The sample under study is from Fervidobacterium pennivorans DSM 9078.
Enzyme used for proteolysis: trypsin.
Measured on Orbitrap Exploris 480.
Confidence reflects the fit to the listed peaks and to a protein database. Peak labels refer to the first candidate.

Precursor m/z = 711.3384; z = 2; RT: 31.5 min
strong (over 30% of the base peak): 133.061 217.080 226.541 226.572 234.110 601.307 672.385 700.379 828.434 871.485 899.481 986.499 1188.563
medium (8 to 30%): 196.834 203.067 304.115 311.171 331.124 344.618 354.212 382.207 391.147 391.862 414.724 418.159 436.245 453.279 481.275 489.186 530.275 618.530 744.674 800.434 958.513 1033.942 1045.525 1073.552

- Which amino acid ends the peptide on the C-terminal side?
  N (asparagine).

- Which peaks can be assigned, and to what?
  * 133.06 = y1
* 203.07 = int. SD
* 217.08 = y2-NH3
* 234.11 = y2
* 304.12 = int. SDT
* 331.12 = y3-H2O
* 391.15 = int. SSDT
* 414.72 = b7 2+
* 418.16 = y4-H2O
* 530.28 = b4
* 601.31 = b5
* 672.39 = a6
* 700.38 = b6
* 828.43 = b7
* 871.49 = a8
* 899.48 = b8
* 958.51 = a9
* 986.50 = b9
* 1073.55 = b10
* 1188.56 = b11

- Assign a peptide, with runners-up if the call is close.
  - MRELAVQASSDTN (confidence 0.99)

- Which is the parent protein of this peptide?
  Flagellin (Ferpe_1849, H9UEF6), residues 90 to 102.

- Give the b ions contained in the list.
  b4, b5, b6, b7, b8, b9, b10 and b11.